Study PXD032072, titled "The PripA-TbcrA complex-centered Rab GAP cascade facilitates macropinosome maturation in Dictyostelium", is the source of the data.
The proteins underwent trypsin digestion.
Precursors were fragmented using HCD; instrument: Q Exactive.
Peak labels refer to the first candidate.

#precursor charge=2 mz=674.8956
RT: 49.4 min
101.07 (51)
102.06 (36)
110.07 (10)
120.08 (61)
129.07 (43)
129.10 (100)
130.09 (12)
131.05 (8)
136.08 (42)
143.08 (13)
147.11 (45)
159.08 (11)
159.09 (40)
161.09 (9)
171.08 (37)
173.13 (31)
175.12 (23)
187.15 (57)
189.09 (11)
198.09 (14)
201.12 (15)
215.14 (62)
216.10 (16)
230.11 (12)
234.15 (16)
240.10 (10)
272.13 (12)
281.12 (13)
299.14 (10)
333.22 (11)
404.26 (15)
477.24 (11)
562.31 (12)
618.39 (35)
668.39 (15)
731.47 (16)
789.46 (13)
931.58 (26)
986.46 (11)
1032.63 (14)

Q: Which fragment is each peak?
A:
147.11 y1 +K
234.15 y2 +S
333.22 y3 +V
404.26 y4 +A
618.39 y6 +TL
731.47 y7 +I
931.58 y9 +SL
1032.63 y10 +T
129.07 b2 +GA
216.10 b3 +S
129.10 y1-H2O
130.09 y1-NH3
198.09 b3-H2O
299.14 b4-H2O
101.07 a2

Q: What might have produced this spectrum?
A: GASTTSLITLAVSK [99%]